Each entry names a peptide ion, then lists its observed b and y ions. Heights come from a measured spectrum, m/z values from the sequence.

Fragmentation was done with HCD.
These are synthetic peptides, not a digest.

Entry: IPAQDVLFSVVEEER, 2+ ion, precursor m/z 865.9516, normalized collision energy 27
- 175.119 | 7 y1
- 211.144 | 14 b2
- 282.181 | 8 b3
- 304.162 | 9 y2
- 410.240 | 11 b4
- 433.204 | 6 y3
- 525.267 | 14 b5
- 562.247 | 9 y4
- 624.335 | 31 b6
- 661.315 | 17 y5
- 725.365 | 5 y12++
- 737.419 | 11 b7
- 760.384 | 10 y6
- 809.410 | 100 y14++
- 847.416 | 43 y7
- 884.488 | 5 b8
- 994.484 | 67 y8
- 1070.588 | 4 b10
- 1107.568 | 64 y9
- 1206.636 | 25 y10
- 1298.699 | 2 b12
- 1321.663 | 39 y11
- 1449.722 | 16 y12
- 1520.759 | 28 y13
- 1617.812 | 6 y14

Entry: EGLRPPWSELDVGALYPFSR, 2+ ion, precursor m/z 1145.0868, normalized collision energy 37
- 175.119 | 33 y1
- 187.071 | 9 b2
- 262.151 | 5 y2
- 300.155 | 5 b3
- 456.257 | 78 b4
- 506.272 | 34 y4
- 553.309 | 2 b5
- 640.817 | 8 b11++
- 669.336 | 12 y5
- 690.351 | 2 b12++
- 718.862 | 9 b13++
- 754.381 | 3 b14++
- 782.420 | 5 y6
- 836.441 | 5 b7
- 853.457 | 6 y7
- 910.478 | 21 y8
- 917.462 | 43 y16++
- 923.473 | 5 b8
- 995.513 | 2 y17++
- 1009.547 | 100 y9
- 1052.516 | 15 b9
- 1080.565 | 31 y19++
- 1124.573 | 14 y10
- 1165.600 | 5 b10
- 1237.658 | 15 y11
- 1280.627 | 61 b11
- 1366.700 | 5 y12
- 1436.717 | 2 b13
- 1453.732 | 13 y13
- 1507.754 | 8 b14
- 1620.838 | 6 b15
- 1639.812 | 6 y14
- 1736.864 | 8 y15
- 1783.901 | 11 b16
- 1833.917 | 30 y16

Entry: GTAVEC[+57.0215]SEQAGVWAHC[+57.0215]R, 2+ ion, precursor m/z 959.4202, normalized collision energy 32
- 175.119 | 18 y1
- 230.114 | 22 b3
- 335.150 | 25 y2
- 472.209 | 54 y3
- 543.246 | 62 y4
- 729.325 | 84 y5
- 885.415 | 100 y7
- 956.452 | 73 y8
- 1084.510 | 59 y9
- 1213.553 | 23 y10
- 1300.585 | 67 y11
- 1460.616 | 72 y12
- 1589.658 | 53 y13

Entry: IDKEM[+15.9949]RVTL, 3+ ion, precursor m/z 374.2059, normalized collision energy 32
- 132.102 | 37 y1
- 229.118 | 6 b2
- 233.150 | 36 y2
- 395.200 | 15 b6++
- 446.750 | 50 y7++
- 486.256 | 6 b4
- 488.319 | 26 y4
- 495.258 | 8 b8++
- 504.263 | 66 y8++
- 635.354 | 50 y5
- 764.397 | 100 y6